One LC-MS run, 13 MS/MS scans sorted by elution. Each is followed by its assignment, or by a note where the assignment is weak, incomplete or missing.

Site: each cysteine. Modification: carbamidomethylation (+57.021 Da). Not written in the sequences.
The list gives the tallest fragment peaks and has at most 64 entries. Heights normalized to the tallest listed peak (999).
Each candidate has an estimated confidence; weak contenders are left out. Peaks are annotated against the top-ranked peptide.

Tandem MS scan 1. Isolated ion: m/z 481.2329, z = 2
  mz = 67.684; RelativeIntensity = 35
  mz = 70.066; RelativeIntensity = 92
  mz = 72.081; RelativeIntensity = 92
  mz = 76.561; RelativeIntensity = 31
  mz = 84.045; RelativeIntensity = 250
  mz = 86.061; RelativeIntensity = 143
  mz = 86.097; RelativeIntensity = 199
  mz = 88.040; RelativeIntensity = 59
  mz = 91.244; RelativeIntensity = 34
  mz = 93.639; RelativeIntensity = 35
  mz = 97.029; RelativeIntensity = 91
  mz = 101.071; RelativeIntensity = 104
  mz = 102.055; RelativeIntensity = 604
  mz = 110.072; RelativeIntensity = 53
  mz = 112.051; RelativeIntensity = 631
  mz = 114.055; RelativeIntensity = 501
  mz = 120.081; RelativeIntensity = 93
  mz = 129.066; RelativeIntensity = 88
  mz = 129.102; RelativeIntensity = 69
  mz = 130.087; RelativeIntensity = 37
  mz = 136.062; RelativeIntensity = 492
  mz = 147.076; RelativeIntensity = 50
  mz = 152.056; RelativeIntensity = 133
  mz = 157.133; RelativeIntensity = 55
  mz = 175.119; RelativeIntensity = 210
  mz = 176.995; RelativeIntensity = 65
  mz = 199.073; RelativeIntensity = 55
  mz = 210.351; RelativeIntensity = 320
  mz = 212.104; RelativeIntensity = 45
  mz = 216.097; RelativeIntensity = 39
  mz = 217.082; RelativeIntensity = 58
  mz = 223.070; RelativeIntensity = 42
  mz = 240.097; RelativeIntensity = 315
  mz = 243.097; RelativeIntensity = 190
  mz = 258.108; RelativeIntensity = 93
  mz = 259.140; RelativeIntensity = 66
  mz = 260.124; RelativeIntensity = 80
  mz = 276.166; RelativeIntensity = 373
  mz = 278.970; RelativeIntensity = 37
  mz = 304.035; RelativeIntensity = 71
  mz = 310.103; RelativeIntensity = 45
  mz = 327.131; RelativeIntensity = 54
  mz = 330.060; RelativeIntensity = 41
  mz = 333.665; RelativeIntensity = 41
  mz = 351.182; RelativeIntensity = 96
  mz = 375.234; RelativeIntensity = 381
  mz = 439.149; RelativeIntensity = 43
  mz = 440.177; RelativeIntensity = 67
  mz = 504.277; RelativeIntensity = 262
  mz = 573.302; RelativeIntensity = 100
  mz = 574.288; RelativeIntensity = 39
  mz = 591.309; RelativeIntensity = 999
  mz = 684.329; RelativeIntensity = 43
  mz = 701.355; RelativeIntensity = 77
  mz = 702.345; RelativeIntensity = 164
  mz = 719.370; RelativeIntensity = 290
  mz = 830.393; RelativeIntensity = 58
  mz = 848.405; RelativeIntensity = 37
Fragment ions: 175.12 y1 +R | 276.17 y2 +T | 375.23 y3 +V | 504.28 y4 +E | 591.31 y5 +S | 719.37 y6 +Q | 848.41 y7 +E | 114.06 b1 +[+42.0106]-A | 243.10 b2 +E | 259.14 y2-NH3 | 573.30 y5-H2O | 574.29 y5-NH3 | 701.36 y6-H2O | 702.35 y6-NH3 | 351.18 y6-H2O++ | 830.39 y7-H2O | 440.18 b4-H2O | 86.06 a1 | 199.07 internal SE-H2O | 216.10 internal QS | 217.08 internal SE | 240.10 internal EQ-H2O | 258.11 internal EQ | 72.08 immonium V | 84.05 immonium E-H2O | 101.07 immonium Q | 102.06 immonium E
Candidate sequences:
- [+42.0106]-AEQSEVTR [99%]

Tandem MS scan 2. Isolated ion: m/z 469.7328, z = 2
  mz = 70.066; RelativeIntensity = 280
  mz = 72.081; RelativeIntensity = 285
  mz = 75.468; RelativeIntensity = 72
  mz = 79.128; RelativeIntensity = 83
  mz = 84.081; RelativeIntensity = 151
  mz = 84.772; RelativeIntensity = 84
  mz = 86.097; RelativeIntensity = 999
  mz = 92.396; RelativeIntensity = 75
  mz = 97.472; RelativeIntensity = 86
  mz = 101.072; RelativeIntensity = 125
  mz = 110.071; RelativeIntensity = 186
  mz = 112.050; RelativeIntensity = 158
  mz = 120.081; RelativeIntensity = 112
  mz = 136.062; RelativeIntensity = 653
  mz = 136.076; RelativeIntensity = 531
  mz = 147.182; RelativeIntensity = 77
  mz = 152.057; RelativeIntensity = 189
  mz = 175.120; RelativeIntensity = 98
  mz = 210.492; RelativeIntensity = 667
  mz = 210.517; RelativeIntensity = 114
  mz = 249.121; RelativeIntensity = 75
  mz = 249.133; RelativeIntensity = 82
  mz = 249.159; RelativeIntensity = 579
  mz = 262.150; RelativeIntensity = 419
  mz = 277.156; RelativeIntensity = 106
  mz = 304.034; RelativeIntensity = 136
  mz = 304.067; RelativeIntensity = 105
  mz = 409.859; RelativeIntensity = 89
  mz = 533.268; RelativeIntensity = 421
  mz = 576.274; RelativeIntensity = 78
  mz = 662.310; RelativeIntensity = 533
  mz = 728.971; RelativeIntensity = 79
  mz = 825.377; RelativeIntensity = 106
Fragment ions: 175.12 y1 +R | 262.15 y2 +S | 533.27 y5 +GVD | 662.31 y6 +E | 825.38 y7 +Y | 277.16 b2 +IY | 249.16 a2 | 72.08 immonium V | 86.10 immonium L/I | 136.08 immonium Y
Candidate sequences:
- IYEGVDSR [99%]

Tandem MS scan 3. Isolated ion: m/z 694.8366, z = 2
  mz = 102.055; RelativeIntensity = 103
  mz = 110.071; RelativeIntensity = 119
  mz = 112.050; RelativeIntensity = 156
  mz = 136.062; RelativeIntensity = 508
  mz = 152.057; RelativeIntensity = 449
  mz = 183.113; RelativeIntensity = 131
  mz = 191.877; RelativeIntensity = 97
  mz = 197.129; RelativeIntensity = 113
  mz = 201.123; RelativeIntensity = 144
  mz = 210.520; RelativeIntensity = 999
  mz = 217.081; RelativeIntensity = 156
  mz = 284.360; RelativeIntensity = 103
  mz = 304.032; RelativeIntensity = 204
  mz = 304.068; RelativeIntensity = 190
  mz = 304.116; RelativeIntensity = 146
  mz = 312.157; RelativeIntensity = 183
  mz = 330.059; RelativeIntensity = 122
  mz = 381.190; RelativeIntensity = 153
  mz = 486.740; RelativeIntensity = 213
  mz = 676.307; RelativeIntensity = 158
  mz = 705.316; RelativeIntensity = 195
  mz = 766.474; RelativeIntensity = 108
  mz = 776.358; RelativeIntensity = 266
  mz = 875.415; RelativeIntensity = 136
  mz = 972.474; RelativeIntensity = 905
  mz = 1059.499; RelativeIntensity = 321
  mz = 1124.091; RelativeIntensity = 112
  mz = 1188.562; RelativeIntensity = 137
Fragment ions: 705.32 y6 | 776.36 y7 +A | 875.42 y8 +V | 972.47 y9 +P | 486.74 y9++ | 1059.50 y10 +S | 1188.56 y11 +E | 201.12 b2 +LS | 183.11 b2-H2O | 312.16 b3-H2O | 304.12 internal SES | 102.06 immonium E
Candidate sequences:
- LSESPVANAEESR [99%]

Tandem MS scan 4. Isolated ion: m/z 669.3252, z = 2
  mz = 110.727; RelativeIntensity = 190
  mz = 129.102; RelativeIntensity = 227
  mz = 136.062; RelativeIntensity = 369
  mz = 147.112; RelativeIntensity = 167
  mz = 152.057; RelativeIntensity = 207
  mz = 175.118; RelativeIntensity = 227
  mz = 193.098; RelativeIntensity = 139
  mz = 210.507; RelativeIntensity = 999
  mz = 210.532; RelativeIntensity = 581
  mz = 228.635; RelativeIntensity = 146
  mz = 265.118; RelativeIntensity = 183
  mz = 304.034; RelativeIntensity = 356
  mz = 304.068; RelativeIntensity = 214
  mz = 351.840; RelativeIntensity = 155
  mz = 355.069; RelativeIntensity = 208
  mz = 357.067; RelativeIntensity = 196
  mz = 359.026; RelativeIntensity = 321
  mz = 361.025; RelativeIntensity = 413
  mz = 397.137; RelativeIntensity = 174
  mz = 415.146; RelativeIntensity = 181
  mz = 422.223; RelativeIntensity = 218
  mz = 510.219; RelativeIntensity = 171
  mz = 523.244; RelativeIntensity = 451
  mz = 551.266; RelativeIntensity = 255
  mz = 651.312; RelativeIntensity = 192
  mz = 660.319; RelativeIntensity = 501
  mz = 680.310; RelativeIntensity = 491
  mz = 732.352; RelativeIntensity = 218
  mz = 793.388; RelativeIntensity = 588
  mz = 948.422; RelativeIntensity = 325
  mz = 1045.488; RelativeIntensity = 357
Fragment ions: 147.11 y1 +K | 422.22 y4 +STS | 551.27 y5 +E | 680.31 y6 +E | 793.39 y7 +I | 129.10 y1-H2O | 415.15 b4-NH3 | 660.32 prec-H2O++
Candidate sequences:
- QSDTLIEESTSK [90%]

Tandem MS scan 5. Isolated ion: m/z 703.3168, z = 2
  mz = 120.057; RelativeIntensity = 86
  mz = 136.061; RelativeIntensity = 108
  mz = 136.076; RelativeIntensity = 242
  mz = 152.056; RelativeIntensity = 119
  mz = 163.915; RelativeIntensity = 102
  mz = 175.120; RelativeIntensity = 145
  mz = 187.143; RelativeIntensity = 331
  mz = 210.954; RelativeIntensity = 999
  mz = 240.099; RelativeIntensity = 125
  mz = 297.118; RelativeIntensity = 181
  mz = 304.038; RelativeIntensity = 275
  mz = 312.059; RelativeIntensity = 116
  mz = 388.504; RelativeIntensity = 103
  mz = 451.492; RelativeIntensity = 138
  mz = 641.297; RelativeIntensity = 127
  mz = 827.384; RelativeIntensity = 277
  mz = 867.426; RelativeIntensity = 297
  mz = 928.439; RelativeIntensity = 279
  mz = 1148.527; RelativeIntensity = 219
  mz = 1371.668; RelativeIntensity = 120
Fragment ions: 175.12 y1 +R | 641.30 y5 | 827.38 y7 +SV | 928.44 y8 +T | 1148.53 y10 +GY | 240.10 b2-H2O | 297.12 b3-H2O | 136.08 immonium Y
Candidate sequences:
- EQGYTSVSTYDR [90%]

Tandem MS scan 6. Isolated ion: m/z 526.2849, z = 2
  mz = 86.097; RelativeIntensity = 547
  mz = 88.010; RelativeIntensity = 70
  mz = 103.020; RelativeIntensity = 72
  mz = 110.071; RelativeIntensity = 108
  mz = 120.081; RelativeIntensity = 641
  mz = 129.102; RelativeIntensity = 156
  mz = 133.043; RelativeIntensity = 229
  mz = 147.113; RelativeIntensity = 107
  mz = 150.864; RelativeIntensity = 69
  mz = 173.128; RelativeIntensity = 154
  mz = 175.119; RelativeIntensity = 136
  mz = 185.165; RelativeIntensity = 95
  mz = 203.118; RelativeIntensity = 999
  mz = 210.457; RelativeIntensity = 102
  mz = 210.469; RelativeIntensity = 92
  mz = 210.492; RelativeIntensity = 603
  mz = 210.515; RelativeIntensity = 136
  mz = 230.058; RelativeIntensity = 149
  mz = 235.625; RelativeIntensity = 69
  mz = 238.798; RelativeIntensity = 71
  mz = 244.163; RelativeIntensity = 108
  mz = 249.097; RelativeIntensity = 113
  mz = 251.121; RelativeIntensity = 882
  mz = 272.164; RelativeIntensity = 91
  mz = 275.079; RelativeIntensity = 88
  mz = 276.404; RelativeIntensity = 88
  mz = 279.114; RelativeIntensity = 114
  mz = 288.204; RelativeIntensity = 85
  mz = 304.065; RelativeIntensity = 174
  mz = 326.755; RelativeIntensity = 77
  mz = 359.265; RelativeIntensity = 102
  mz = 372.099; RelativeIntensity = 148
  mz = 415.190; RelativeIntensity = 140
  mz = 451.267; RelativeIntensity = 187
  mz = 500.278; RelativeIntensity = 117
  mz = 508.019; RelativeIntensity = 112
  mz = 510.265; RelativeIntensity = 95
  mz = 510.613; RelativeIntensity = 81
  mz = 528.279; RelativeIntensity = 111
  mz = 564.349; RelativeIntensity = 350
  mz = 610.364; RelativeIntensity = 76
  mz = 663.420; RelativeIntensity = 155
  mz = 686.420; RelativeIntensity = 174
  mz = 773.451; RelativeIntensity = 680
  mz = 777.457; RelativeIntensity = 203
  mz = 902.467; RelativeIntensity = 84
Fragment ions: 147.11 y1 +K | 359.27 y3 +LV | 686.42 y7 | 773.45 y8 +S | 279.11 b2 +FM | 129.10 y1-H2O | 251.12 a2 | 86.10 immonium L/I | 120.08 immonium F
Candidate sequences:
- FMSGAQALVK [90%]
Apparently also in the isolation window: CNNVLYLR, charge 2, m/z 526.27; its peaks: 175.12 y1 | 275.08 b2 | 288.20 y2 | 451.27 y3 | 564.35 y4 | 663.42 y5 | 777.46 y6

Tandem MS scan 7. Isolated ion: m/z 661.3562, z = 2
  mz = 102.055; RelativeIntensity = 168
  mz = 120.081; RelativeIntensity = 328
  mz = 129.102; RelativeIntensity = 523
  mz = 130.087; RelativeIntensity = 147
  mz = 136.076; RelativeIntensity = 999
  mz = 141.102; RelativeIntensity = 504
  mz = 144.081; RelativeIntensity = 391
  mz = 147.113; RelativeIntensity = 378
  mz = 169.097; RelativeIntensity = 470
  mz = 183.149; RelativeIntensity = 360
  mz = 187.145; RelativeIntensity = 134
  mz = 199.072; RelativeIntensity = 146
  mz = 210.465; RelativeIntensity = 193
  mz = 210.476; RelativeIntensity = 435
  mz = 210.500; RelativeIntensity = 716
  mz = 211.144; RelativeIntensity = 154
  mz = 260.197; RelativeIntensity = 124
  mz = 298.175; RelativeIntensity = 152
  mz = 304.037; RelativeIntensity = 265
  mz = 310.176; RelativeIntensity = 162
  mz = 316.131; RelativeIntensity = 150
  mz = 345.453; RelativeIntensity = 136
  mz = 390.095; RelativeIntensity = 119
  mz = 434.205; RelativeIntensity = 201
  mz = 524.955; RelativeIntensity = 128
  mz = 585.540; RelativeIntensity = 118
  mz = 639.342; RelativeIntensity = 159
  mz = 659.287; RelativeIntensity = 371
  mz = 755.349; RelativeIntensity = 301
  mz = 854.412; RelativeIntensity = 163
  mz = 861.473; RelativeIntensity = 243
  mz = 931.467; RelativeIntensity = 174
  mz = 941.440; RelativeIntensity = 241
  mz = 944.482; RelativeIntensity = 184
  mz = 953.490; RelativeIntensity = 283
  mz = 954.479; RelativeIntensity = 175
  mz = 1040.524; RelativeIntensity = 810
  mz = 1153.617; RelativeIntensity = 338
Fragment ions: 147.11 y1 +K | 260.20 y2 +L | 953.49 y8 | 1040.52 y9 +S | 1153.62 y10 +L | 169.10 b2 +AP | 129.10 y1-H2O | 130.09 y1-NH3 | 141.10 a2 | 298.18 internal PLS | 102.06 immonium E | 120.08 immonium F
Candidate sequences:
- APLSSTQETFLK [90%]

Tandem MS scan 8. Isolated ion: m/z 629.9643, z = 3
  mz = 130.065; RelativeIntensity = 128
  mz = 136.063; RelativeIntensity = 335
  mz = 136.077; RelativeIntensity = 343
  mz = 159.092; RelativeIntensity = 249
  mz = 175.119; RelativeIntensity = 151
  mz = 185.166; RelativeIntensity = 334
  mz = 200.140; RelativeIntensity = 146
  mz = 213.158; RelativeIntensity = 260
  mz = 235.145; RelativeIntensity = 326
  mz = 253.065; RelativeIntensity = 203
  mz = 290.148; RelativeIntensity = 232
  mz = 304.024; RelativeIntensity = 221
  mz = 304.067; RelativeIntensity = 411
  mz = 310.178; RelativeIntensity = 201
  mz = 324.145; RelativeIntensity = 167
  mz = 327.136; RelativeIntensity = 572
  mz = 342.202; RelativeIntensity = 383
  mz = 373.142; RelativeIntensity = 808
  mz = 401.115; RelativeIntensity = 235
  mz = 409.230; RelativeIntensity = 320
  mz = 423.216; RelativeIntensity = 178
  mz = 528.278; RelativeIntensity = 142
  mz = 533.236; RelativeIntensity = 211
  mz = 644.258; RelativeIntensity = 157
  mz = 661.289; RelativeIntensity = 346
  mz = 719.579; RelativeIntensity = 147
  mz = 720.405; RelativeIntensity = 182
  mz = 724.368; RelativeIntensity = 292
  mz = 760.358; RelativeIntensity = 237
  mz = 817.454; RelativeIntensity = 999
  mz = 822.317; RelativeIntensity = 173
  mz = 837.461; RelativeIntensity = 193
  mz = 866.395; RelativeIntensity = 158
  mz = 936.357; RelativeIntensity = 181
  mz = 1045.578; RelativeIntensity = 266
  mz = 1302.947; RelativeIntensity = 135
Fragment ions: 175.12 y1 +R | 290.15 y2 +D | 533.24 y4 +QD | 661.29 y5 +Q | 760.36 y6 +V | 644.26 y5-NH3 | 235.15 a2 | 423.22 internal VWH | 136.08 immonium Y | 159.09 immonium W
Candidate sequences:
- YVWHVWEQVQQDDR [90%]

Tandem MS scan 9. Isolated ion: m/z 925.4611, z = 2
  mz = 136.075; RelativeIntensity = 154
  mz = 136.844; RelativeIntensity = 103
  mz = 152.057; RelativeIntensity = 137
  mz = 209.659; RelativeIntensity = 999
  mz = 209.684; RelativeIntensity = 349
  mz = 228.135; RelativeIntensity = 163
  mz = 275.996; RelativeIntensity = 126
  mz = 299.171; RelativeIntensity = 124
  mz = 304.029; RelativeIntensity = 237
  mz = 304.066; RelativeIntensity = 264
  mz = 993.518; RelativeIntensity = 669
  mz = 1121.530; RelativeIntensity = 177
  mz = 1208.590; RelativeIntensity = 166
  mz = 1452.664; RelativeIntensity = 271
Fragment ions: 993.52 y8 | 1452.66 y12 | 228.14 b3 +GAV | 299.17 b4 +A
Candidate sequences:
- GAVAVDESQPTTMLQFR [90%]

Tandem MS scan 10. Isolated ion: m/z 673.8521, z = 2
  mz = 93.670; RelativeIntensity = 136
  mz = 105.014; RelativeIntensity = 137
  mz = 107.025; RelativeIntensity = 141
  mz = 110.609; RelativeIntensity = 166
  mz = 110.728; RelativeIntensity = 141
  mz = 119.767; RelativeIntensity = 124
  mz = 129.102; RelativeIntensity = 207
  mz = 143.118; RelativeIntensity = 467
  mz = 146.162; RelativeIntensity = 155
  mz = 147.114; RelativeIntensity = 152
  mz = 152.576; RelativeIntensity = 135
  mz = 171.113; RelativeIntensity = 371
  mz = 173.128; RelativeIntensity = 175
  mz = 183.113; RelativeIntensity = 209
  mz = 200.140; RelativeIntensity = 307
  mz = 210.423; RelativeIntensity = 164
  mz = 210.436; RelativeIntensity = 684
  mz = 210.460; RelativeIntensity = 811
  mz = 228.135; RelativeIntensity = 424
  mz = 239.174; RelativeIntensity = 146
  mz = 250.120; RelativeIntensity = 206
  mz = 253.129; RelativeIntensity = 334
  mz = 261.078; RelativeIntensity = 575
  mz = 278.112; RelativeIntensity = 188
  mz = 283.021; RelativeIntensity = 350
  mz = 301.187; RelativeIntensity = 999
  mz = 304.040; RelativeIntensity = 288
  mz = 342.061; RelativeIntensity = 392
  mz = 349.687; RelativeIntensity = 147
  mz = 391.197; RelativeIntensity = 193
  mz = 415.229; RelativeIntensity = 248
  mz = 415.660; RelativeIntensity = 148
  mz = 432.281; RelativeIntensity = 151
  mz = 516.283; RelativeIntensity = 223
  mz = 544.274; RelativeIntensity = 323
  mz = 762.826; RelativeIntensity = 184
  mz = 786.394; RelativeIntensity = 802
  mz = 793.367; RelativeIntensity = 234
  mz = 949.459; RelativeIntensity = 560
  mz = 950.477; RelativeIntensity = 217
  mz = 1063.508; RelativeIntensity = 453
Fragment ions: 147.11 y1 +K | 301.19 y3 +PG | 415.23 y4 +N | 544.27 y5 +E | 786.39 y7 +LE | 949.46 y8 +Y | 1063.51 y9 +N | 171.11 b2 +GL | 129.10 y1-H2O | 143.12 a2 | 391.20 internal LNY
Candidate sequences:
- GLLNYLEENPGK [99%]

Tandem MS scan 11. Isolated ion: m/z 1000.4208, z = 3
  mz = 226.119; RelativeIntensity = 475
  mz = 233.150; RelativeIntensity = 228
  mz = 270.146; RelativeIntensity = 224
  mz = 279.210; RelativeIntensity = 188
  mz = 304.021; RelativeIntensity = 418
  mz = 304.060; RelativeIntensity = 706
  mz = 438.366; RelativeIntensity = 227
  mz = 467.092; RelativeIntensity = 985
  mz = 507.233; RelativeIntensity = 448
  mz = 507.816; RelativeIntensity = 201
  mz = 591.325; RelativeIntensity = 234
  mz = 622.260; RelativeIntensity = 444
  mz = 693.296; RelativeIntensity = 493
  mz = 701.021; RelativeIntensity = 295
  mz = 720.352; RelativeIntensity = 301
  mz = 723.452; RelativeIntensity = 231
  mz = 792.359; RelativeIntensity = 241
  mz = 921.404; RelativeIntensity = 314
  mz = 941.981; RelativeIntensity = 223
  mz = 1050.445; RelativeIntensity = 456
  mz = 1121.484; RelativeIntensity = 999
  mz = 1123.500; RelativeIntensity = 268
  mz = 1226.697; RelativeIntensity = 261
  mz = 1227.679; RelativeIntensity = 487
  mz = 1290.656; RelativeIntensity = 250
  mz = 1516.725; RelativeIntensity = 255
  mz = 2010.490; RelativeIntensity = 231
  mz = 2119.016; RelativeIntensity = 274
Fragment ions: 507.23 y5 | 622.26 y6 +D | 693.30 y7 +A | 792.36 y8 +V | 921.40 y9 +E | 1050.45 y10 +E | 1121.48 y11 +A
Candidate sequences:
- GDTEAQSGTGDDSDFPQAVAEEVADMSGGR [90%]

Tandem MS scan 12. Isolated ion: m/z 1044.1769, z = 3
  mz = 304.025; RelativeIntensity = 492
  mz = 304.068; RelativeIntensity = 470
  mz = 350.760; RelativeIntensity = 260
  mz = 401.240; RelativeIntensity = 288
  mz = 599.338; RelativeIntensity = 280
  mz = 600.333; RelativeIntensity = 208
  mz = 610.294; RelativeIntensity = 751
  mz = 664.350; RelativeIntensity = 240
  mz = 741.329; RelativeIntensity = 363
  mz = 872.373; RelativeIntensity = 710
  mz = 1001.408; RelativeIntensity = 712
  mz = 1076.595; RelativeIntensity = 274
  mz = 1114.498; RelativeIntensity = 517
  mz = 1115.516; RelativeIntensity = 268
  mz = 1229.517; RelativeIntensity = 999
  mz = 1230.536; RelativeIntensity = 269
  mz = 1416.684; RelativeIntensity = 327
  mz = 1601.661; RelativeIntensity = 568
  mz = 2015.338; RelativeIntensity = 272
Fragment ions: 610.29 y5 | 741.33 y6 +M | 872.37 y7 +M | 1001.41 y8 +E | 1114.50 y9 +L | 1229.52 y10 +D | 1601.66 y14
Candidate sequences:
- ASLFGLLSGGTGQGLGIGESVDLEMMGNTYR [60%]

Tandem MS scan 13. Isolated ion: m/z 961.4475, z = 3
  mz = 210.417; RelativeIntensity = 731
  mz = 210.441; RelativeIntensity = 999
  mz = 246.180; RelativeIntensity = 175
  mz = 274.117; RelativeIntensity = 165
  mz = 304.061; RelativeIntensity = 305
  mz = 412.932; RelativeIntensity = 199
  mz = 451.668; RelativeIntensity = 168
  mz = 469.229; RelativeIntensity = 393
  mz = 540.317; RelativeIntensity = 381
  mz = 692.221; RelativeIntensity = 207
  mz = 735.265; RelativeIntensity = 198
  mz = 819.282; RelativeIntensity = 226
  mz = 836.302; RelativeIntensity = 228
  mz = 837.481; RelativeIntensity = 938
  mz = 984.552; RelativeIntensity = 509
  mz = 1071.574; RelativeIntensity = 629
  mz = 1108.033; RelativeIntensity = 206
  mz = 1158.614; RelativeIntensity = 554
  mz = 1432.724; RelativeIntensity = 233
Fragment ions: 246.18 y2 +VK | 540.32 y4 +FF | 837.48 y7 +PSI | 984.55 y8 +F | 1071.57 y9 +S | 1158.61 y10 +S | 735.27 b7 | 836.30 b8 +T | 819.28 b8-NH3 | 274.12 internal SW | 469.23 internal PLEE
Candidate sequences:
- M[+15.9949]DGTANETPLEEFSWSSFPSIFFVK [90%]

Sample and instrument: Derived from Toxoplasma gondii. Proteolytic enzyme: trypsin. Instrument for these spectra: Q Exactive HF.